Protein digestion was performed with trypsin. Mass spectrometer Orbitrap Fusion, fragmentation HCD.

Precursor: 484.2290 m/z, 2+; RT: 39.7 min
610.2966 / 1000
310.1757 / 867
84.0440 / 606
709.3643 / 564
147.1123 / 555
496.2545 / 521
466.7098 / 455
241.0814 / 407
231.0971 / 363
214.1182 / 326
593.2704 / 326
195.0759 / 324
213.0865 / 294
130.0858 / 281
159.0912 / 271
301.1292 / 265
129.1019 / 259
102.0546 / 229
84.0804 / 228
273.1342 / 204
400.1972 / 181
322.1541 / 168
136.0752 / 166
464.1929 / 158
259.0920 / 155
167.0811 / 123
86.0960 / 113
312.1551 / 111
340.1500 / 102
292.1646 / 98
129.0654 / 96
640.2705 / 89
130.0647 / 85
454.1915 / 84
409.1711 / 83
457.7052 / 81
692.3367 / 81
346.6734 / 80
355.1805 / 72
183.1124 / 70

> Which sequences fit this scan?
- EEVNWYK (confidence 99%)

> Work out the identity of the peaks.
imm(E-H2O) (84.0440), imm(K-NH3) (84.0804), a1 (102.0546), y1-H2O (129.1019), y1-NH3 (130.0858), imm(Y) (136.0752), y1 (147.1123), imm(W) (159.0912), int(VN) (214.1182), a2 (231.0971), b2-H2O (241.0814), b2 (259.0920), int(NW-CO) (273.1342), y2-H2O (292.1646), int(NW) (301.1292), y2 (310.1757), b3-H2O (340.1500), y5-NH3++ (346.6734), int(VNW) (400.1972), b4-H2O (454.1915), int(NWY) (464.1929), y3 (496.2545), y4-NH3 (593.2704), y4 (610.2966), b5-H2O (640.2705), y5-NH3 (692.3367), y5 (709.3643)